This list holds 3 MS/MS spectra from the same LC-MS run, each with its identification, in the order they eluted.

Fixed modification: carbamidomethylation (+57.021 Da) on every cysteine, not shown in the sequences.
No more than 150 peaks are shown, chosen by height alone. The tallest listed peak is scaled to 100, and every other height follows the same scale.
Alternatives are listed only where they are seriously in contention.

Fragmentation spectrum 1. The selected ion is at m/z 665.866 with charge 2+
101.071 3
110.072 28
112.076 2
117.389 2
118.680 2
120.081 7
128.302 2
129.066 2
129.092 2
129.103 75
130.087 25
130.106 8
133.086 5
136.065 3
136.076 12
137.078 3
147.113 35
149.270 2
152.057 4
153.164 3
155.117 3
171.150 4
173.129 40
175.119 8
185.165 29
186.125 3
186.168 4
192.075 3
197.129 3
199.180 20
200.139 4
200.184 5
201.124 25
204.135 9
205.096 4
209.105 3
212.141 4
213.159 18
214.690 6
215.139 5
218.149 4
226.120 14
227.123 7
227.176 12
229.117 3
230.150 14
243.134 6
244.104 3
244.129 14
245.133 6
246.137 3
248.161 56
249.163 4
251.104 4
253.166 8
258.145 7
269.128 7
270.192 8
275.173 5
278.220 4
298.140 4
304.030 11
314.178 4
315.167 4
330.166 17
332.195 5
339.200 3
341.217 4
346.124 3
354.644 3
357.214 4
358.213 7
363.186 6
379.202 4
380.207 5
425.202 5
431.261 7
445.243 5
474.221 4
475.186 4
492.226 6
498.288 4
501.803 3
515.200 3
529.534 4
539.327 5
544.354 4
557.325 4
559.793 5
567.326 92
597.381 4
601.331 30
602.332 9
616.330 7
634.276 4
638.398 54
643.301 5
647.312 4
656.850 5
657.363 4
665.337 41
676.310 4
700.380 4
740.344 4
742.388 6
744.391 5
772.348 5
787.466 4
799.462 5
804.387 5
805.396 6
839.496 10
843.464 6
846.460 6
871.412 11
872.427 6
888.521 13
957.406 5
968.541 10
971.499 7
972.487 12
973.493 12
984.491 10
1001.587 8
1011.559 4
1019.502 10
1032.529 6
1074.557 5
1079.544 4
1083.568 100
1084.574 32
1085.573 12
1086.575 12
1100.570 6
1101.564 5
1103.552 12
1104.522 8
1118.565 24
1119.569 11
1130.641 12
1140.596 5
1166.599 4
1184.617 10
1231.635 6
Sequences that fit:
1. VLVERLEEDTK: confident
Interpreted peaks: y1-H2O at 129.103, y1-NH3 at 130.087, y1-H2O 13C at 130.106, y1 at 147.113, a2 at 185.165, a2 13C at 186.168, b2 at 213.159, y2-H2O at 230.150, y2 at 248.161, y2 13C at 249.163, internal EDT at 346.124, y3 at 363.186, y4-H2O at 474.221, y4 at 492.226, y9++ at 559.793, b5 at 597.381, y10++ at 616.330, p-H2O++ at 656.850, b7 at 839.496, b8 at 968.541, y8 at 1019.502, b9 at 1083.568, b9 13C at 1084.574, b9 13C2 at 1085.573, b9 13C3 at 1086.575, y9-H2O at 1100.570, y9-H2O 13C at 1101.564, y9 at 1118.565, y9 13C at 1119.569, b10-H2O at 1166.599, b10 at 1184.617, y10 at 1231.635
Probable co-eluting peptide: TVEITDKIVQGK (2+, m/z 665.88): b2 at 201.124, y2 at 204.135, b3 at 330.166, y3 at 332.195, y4 at 431.261, y7 at 787.466, y8 at 888.521, y10 at 1130.641

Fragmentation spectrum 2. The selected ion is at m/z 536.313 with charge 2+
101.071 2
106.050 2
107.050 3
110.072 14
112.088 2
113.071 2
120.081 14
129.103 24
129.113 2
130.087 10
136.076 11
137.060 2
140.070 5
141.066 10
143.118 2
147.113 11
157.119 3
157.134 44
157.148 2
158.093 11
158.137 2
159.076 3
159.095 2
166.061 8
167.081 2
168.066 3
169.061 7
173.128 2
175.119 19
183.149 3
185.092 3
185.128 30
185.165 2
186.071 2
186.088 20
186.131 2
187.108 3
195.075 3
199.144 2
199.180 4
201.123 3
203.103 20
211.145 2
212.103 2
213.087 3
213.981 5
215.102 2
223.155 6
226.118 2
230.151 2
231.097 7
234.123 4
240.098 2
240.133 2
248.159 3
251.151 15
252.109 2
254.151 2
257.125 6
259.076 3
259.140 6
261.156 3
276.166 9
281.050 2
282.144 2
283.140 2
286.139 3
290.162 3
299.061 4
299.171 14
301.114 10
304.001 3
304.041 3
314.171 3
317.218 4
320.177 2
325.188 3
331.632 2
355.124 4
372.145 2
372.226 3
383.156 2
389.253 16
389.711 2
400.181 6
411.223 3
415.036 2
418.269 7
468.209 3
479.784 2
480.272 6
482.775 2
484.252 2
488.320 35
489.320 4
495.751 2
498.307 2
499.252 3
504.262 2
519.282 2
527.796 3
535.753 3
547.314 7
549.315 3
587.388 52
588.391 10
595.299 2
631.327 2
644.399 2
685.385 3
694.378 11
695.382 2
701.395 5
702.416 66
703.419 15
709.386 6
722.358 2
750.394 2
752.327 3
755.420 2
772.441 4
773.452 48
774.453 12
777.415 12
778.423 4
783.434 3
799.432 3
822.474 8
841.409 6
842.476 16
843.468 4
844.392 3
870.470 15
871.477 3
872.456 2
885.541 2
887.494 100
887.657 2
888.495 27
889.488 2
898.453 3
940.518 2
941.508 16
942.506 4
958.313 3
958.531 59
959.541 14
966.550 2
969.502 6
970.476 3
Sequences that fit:
1. IANADVVITR: confident
Interpreted peaks: immonium R-NH3 at 112.088, immonium R at 129.113, a2 at 157.134, y1-NH3 at 158.093, a2 13C at 158.137, y1-NH3 13C at 159.095, y1 at 175.119, b2 at 185.128, internal AN at 186.088, internal DV-CO at 187.108, internal VV at 199.144, internal DV at 215.102, internal ANA at 257.125, y2-NH3 at 259.140, y2 at 276.166, b3-NH3 at 282.144, internal ADV at 286.139, b3 at 299.171, internal NAD at 301.114, internal DVV at 314.171, y3-NH3 at 372.226, y3 at 389.253, internal NADV at 400.181, b5-NH3 at 468.209, y4 at 488.320, y4 13C at 489.320, p-NH3++ at 527.796, y5 at 587.388, y5 13C at 588.391, y6-NH3 at 685.385, y6 at 702.416, y6 13C at 703.419, y7 at 773.452, y7 13C at 774.453, y8-NH3 at 870.470, y8-NH3 13C at 871.477, y8 at 887.494, y8 13C at 888.495, y9-H2O at 940.518, y9-NH3 at 941.508, y9-NH3 13C at 942.506, y9 at 958.531, y9 13C at 959.541

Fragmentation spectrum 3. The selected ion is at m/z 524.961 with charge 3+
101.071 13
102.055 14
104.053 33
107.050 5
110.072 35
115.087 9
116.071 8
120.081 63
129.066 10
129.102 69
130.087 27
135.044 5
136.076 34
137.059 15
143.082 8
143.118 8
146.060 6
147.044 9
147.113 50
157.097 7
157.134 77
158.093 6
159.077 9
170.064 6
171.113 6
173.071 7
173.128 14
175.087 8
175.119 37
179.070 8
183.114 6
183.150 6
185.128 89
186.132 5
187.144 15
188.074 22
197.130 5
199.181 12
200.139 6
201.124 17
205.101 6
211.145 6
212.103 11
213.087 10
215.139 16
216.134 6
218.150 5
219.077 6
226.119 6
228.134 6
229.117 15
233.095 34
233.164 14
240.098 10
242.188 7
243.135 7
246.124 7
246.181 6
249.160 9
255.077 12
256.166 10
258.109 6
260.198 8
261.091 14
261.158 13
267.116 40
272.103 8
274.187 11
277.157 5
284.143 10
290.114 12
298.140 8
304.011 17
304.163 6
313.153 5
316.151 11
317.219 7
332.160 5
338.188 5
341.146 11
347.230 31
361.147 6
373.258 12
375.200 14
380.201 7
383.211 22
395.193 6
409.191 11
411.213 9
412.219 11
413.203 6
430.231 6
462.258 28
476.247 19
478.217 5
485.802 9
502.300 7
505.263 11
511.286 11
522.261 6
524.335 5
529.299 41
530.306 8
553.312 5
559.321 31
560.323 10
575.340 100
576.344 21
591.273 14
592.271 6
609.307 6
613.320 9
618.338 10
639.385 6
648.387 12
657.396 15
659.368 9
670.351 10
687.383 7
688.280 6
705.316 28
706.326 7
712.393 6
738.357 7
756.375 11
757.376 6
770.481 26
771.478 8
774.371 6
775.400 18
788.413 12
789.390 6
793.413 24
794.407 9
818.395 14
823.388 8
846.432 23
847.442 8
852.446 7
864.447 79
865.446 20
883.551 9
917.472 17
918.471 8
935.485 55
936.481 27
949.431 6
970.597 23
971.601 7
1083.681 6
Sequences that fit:
1. MEQTLSIIKPDAVK: confident
Interpreted peaks: immonium Q at 101.071, immonium E at 102.055, immonium M at 104.053, y1-H2O at 129.102, y1-NH3 at 130.087, y1 at 147.113, a2 at 233.095, y2 at 246.181, b2 at 261.091, y3 at 317.219, y9++ at 485.802, y5-H2O at 511.286, y5 at 529.299, y5 13C at 530.306, y6-H2O at 639.385, y12-NH3++ at 648.387, y6 at 657.396, y7 at 770.481, y7 13C at 771.478, y9 at 970.597, y9 13C at 971.601, y10 at 1083.681

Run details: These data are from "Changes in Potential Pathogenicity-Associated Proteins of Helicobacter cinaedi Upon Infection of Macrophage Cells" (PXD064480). Source species: Helicobacter cinaedi CCUG 18818 = ATCC BAA-847. Sample conditions: strain: ATCC BAA-847. The protease used was trypsin. Mass spectrometer: Q Exactive HF.